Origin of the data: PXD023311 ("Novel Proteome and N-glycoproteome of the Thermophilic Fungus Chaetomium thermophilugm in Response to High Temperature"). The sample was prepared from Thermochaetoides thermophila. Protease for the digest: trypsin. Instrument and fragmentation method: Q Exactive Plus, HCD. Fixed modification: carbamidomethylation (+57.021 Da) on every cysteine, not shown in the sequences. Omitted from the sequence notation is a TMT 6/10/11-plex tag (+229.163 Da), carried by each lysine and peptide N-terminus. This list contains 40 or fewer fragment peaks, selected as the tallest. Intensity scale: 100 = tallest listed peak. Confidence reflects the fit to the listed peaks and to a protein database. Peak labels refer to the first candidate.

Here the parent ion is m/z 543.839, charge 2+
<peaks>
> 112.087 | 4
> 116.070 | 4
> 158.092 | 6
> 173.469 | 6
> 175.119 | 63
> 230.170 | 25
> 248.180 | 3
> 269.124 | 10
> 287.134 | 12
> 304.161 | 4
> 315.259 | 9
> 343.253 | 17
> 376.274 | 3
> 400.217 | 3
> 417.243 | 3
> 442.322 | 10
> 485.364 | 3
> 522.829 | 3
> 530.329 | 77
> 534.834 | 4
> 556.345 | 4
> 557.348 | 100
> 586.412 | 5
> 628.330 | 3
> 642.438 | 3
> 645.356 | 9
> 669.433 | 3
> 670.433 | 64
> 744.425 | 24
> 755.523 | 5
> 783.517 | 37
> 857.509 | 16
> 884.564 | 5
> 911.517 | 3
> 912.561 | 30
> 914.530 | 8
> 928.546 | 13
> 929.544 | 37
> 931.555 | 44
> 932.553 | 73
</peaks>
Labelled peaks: y1 +R at 175.119; y2 +E at 304.161; y3 +I at 417.243; y4 +L at 530.329; y5 +D at 645.356; y6 +V at 744.425; b1 +L at 343.253; b2 +V at 442.322; b3 +D at 557.348; b4 +L at 670.433; b5 +I at 783.517; b6 +E at 912.561; y1-NH3 at 158.092; y2-NH3 at 287.134; y3-NH3 at 400.217; y5-NH3 at 628.330; a1 at 315.259; a4 at 642.438; a5 at 755.523; a6 at 884.564; precursor-H2O^2 at 534.834; R-NH3 immonium at 112.087; cleaved tag at 230.170
Candidates, best first:
- LVDLIER: low
- IVDILER: low
I/L variants: identical fragment masses.